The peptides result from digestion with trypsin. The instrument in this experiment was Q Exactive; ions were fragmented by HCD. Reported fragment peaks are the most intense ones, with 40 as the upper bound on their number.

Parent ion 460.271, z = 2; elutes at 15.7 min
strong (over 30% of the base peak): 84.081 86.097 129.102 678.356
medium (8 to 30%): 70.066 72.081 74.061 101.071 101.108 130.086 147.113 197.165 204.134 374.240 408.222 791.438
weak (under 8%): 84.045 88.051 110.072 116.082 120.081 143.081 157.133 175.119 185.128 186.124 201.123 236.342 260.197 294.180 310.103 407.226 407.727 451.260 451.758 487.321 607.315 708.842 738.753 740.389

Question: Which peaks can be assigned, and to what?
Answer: 147.113 [y1] | 294.180 [y2] | 408.222 [y4] | 607.315 [y6] | 678.356 [y7] | 791.438 [y8] | 129.102 [y1-H2O] | 130.086 [y1-NH3] | 101.108 [a1] | 451.260 [precursor-H2O^2] | 451.758 [precursor-NH3^2] | 84.045 [Q-NH3 immonium] | 84.081 [K-NH3 immonium] | 86.097 [L/I immonium] | 101.071 [Q immonium] | 120.081 [F immonium]

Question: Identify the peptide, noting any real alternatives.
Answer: KLAAQGGFK
Chance of being right: 99%

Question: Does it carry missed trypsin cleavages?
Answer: The number of missed sites is 1: after K1.